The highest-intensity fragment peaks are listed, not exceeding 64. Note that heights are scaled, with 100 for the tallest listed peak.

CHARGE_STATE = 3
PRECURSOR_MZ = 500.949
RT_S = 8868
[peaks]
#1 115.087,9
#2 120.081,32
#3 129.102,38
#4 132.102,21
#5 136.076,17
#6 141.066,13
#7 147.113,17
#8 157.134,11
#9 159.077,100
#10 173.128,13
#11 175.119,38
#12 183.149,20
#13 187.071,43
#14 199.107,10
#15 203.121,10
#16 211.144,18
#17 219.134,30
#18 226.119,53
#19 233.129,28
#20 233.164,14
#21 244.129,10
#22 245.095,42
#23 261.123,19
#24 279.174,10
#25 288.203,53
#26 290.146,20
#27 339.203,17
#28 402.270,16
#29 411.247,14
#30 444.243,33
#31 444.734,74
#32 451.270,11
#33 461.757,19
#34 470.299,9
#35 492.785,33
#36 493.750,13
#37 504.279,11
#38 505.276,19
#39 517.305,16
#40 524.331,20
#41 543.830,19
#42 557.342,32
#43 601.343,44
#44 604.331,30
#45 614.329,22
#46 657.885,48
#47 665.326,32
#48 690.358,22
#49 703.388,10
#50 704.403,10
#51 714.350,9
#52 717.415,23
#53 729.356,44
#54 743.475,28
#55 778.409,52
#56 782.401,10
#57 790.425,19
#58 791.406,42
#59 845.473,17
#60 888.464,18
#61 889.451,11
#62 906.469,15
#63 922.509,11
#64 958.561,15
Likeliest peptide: DALDKLQLSDAALK - near certain
Monoisotopic mass: 1499.8195 Da
Bonds covered: 9 of 13
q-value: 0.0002
Observed mass: 1499.825 Da
Assigned peaks:
- 159.077: a2
- 657.885: y12^2
- 601.343: y11^2
- 187.071: b2
- 129.102: y1-18
- 604.331: y6
- 717.415: y7
- 543.830: y10^2
- 845.473: y8
- 147.113: y1
- 402.270: y4
- 958.561: y9
- 470.299: LDKL internal

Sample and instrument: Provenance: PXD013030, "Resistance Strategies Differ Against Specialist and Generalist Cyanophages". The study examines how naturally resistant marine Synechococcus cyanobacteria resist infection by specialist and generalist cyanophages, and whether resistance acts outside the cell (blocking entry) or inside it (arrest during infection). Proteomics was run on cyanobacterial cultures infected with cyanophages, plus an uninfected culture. Sample details: organism: Synechococcus; treatment: cyanophage infection. Proteins were digested with trypsin. Fragmentation: HCD; instrument: Q Exactive.